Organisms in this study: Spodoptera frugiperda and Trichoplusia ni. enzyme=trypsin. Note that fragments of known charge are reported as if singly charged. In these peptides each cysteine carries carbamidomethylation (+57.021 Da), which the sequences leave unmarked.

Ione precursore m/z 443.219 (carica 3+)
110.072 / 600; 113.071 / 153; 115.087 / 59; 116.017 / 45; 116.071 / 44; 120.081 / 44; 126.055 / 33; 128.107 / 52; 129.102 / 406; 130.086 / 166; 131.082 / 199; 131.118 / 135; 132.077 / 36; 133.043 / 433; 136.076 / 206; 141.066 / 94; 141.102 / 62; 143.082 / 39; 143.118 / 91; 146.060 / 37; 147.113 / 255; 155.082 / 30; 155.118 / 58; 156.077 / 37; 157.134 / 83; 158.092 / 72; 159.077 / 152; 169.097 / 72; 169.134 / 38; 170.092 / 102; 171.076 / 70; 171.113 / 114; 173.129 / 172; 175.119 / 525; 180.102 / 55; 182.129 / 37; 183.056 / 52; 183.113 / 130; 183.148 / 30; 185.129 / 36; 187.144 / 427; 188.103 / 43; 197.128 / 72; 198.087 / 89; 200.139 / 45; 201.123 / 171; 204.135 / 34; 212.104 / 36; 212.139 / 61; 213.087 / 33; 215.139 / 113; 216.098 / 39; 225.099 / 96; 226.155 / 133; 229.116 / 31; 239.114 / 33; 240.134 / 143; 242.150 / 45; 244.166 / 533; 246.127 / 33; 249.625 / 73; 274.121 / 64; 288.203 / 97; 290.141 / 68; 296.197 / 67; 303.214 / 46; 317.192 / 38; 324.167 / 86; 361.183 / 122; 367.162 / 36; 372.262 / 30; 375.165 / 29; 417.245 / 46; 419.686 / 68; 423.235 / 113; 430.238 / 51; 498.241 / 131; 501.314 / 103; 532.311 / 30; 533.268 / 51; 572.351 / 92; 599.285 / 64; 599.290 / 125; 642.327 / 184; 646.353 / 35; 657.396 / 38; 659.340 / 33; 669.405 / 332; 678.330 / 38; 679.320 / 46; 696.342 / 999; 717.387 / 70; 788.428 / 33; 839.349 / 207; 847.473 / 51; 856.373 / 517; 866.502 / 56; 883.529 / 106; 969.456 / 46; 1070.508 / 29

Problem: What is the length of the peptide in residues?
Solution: A total of 12 residues.

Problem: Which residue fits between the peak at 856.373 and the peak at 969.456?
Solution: Gap of 113.083 observed, consistent with residue mass 113.084 for leucine or isoleucine (L/I).

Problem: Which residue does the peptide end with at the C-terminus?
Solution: R = arginine.

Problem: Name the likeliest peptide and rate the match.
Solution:
1. GTVTLCPTHADR - 0.99

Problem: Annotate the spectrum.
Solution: 110.072 immonium H, 131.082 a2, 133.043 immonium C(cam), 141.066 b2-H2O, 158.092 y1-NH3, 159.077 b2, 175.119 y1, 240.134 b3-H2O, 249.625 y4(2+), 361.183 y3, 419.686 y7-H2O(2+), 498.241 y4, 599.290 y5, 678.330 y6-H2O, 679.320 y6-NH3, 696.342 y6, 839.349 y7-NH3, 856.373 y7, 969.456 y8, 1070.508 y9

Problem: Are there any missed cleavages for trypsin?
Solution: No missed sites.

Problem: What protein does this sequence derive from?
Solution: 26S proteasome non-ATPase regulatory subunit 2 (LOC118269022, A0A2H1VIA1, Spodoptera frugiperda), residues 793 to 804; number of other genes with the same peptide: 1.

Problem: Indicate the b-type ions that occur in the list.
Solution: b2.